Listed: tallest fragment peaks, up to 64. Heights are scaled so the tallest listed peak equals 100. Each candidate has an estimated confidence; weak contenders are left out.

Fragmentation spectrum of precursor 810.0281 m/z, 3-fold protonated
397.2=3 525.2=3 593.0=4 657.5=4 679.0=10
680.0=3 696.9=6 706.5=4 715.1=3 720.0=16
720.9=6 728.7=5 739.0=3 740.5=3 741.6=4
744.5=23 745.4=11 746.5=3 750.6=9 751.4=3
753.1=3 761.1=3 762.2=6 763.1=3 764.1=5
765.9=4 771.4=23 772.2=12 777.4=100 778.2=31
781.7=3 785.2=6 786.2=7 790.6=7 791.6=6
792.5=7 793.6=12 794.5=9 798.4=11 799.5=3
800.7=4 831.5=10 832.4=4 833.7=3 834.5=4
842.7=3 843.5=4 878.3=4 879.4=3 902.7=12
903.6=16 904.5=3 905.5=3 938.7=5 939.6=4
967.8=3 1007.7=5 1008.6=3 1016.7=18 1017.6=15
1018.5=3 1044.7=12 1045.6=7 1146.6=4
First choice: S[Phospho]KTPPSNLS[Phospho]PIEDASPTEELR (0.55) or SKT[Phospho]PPSNLS[Phospho]PIEDASPTEELR (0.35) or SKTPPS[Phospho]NLS[Phospho]PIEDASPTEELR (0.05)
The peaks do not settle the modification site.
Source protein: Protein bassoon (Bsn, O88737); Taxon: Mus musculus; Measured neutral mass: 2427.062 Da
Fragment ions under the best match: {"397.2": "b3", "593.0": "b11-H3PO4^2", "657.5": "b12-H3PO4^2", "679.0": "y12^2", "706.5": "b12^2", "715.1": "b13-H3PO4^2", "744.5": "y6", "745.4": "y6 M+1", "750.6": "b14-H3PO4^2", "777.4": "p-H3PO4^3", "792.5": "b7", "831.5": "y7", "832.4": "y7 M+1", "1016.7": "y18^2", "1017.6": "y9", "1018.5": "y9 M+1", "1146.6": "y10"}

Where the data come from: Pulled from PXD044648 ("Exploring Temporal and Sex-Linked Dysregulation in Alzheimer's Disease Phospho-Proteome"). Source organism: Mus musculus. Conditions of this sample: material: hippocampus; time: 9 months of age; extract: TiO2-enriched phosphopeptides. The sample was digested using trypsin. Data were collected with CID fragmentation on LTQ Orbitrap Elite. Fragments were measured at unit resolution, so match them within 0.5 m/z.